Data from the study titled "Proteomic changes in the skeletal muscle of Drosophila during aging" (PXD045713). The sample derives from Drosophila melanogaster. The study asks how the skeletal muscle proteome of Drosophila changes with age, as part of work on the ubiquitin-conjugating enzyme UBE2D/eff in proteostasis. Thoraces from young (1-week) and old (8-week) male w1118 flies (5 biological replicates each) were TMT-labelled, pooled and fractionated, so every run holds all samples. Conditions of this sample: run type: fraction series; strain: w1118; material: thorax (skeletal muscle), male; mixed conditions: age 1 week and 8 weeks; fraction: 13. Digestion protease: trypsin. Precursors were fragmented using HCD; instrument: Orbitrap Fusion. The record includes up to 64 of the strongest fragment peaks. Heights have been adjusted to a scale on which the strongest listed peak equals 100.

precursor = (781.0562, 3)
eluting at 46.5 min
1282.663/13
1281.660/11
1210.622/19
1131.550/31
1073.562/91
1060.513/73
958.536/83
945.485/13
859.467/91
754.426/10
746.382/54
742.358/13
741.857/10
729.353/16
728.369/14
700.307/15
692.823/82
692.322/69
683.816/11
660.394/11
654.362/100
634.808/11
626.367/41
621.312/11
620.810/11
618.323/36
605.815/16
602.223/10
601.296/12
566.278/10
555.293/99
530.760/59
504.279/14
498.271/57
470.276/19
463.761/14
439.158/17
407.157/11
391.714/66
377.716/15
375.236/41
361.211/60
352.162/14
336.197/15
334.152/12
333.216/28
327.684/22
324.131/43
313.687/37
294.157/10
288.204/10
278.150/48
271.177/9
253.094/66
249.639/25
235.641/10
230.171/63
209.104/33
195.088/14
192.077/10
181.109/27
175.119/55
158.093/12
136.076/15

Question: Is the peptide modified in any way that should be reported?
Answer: Yes, list a TMT 6/10/11-plex tag on the N-terminus.

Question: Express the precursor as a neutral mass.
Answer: 2340.147 Da, from (m/z − 1.00728) × 3.

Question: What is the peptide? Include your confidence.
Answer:
1. (+229.16)-MHGVQYDAHDVLQNESLR 0.99

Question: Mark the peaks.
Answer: 175.119 is y1, 288.204 is y2, 375.236 is y3, 504.279 is y4, 618.323 is y5, 746.382 is y6, 859.467 is y7, 958.536 is y8, 1073.562 is y9, 1210.622 is y10, 605.815 is y10(2+), 1281.660 is y11, 361.211 is b1, 498.271 is b2, 249.639 is b2(2+), 555.293 is b3, 278.150 is b3(2+), 654.362 is b4, 327.684 is b4(2+), 391.714 is b5(2+), 945.485 is b6, 1060.513 is b7, 530.760 is b7(2+), 1131.550 is b8, 566.278 is b8(2+), 634.808 is b9(2+), 692.322 is b10(2+), 741.857 is b11(2+), 158.093 is y1-17, 271.177 is y2-17, 601.296 is y5-17, 728.369 is y6-18, 729.353 is y6-17, 333.216 is a1, 470.276 is a2, 626.367 is a4, 181.109 is internal AH-28, 195.088 is internal HG, 209.104 is internal AH, 253.094 is internal HD, 294.157 is internal HGV, 324.131 is internal DAH, 352.162 is internal HDV, 407.157 is internal QYD, 439.158 is internal DAHD, 136.076 is immonium Y, 230.171 is whole tag, 692.823 is b10(2+) 13C, 742.358 is b11(2+) 13C, 1282.663 is y11 13C

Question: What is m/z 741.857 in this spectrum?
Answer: m/z 741.857 is due to b11(2+), that is, the first 11 residues (MHGVQYDAHDV), charge 2+.